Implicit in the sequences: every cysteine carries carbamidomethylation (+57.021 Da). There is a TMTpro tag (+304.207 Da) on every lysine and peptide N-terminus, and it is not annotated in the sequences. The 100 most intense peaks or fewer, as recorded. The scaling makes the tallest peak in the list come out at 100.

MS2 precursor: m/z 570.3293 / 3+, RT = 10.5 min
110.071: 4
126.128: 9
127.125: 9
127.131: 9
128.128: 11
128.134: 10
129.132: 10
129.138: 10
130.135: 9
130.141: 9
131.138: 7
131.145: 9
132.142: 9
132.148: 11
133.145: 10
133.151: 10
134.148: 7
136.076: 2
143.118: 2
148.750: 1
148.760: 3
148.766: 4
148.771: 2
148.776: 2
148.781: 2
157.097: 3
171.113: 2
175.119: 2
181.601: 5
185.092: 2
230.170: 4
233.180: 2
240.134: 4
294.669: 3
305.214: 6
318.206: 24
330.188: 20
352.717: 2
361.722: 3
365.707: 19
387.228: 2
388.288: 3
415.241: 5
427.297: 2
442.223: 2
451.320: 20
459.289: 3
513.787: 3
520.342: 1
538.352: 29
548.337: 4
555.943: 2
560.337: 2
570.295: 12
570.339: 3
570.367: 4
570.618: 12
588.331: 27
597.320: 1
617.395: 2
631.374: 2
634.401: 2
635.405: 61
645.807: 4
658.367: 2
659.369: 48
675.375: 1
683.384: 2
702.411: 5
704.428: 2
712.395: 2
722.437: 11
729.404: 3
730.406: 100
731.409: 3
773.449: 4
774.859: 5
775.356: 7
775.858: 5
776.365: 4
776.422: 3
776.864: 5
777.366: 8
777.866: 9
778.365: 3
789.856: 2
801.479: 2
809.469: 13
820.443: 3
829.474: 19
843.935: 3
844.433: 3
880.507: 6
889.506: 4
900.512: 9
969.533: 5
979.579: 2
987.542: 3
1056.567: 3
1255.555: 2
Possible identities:
1. PGEAAVASSPSK (firm, 99%)
Modified residues: only the fixed ones; Calculated mass: 1707.9652 Da; Precursor mass error: +0.5 ppm; Explained intensity: 73%; Bonds covered: 10 of 11; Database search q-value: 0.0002; Protein: Myristoylated alanine-rich C-kinase substrate (Marcks, P26645); Protein positions: 19-30; Protein's organism: Mus musculus; Precursor neutral mass: 1707.966 Da
Peak labels:
m/z 126.128: reporter ion
m/z 127.125: reporter ion
m/z 127.131: reporter ion
m/z 128.128: reporter ion
m/z 128.134: reporter ion
m/z 129.132: reporter ion
m/z 129.138: reporter ion
m/z 130.135: reporter ion
m/z 130.141: reporter ion
m/z 131.138: reporter ion
m/z 131.145: reporter ion
m/z 132.142: reporter ion
m/z 132.148: reporter ion
m/z 133.145: reporter ion
m/z 133.151: reporter ion
m/z 134.148: reporter ion
m/z 143.118: internal AV-28
m/z 157.097: internal SP-28
m/z 171.113: internal AV
m/z 185.092: internal SP
m/z 305.214: intact tag
m/z 318.206: y3(2+)
m/z 352.717: y4-18(2+)
m/z 361.722: y4(2+)
m/z 451.320: y1
m/z 459.289: b2
m/z 520.342: y2-18
m/z 538.352: y2
m/z 560.337: a3
m/z 588.331: b3
m/z 617.395: y3-18
m/z 631.374: a4
m/z 635.405: y3
m/z 659.369: b4
m/z 702.411: a5
m/z 704.428: y4-18
m/z 712.395: b5-18
m/z 722.437: y4
m/z 730.406: b5
m/z 731.409: b5 M+1
m/z 801.479: a6
m/z 809.469: y5
m/z 829.474: b6
m/z 880.507: y6
m/z 900.512: b7
m/z 969.533: b8-18
m/z 979.579: y7
m/z 987.542: b8
m/z 1056.567: b9-18

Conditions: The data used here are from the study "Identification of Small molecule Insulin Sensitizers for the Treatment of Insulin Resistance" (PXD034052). The material is from Mus musculus. Proteolysis was carried out with trypsin. How were the spectra acquired? On Orbitrap Eclipse, using HCD.